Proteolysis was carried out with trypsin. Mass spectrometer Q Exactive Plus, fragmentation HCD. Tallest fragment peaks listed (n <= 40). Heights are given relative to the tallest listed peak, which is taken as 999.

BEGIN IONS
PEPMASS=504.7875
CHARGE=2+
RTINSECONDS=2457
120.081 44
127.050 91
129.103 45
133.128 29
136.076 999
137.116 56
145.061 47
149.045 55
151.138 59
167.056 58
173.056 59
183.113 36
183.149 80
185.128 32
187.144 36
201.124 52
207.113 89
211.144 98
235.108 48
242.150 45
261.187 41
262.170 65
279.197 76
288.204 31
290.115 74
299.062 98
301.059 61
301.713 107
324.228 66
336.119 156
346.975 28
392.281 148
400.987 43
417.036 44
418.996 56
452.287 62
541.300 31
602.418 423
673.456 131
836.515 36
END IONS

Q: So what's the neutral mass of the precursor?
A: 1007.560 Da, found by subtracting 1.00728 from the m/z and multiplying the difference by 2.

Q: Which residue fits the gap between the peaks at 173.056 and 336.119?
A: They sit 163.063 apart, and that matches tyrosine (Y) (residue mass 163.063).

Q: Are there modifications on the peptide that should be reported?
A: Yes. Mods: a SILAC label on K9.

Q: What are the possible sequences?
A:
1. GDYAPILQK[+4.0251]: 0.99

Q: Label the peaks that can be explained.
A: 133.128 (y(1)-H2O), 136.076 (imm(Y)), 145.061 (a(2)), 151.138 (y(1)), 173.056 (b(2)), 183.149 (int PI-CO), 207.113 (int YA-CO), 211.144 (int PI), 235.108 (int YA), 242.150 (int LQ), 261.187 (y(2)-H2O), 262.170 (y(2)-NH3), 279.197 (y(2)), 301.713 (y(5)^2+), 324.228 (int PIL), 336.119 (b(3)), 392.281 (y(3)), 452.287 (int PILQ), 602.418 (y(5)), 673.456 (y(6)), 836.515 (y(7))

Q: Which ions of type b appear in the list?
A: b2 and b3.

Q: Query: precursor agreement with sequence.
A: The expected m/z is 504.7868, making the error +1.5 ppm.

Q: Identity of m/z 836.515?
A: m/z 836.515, ion y(7), the last 7 residues (YAPILQK), charge 1+.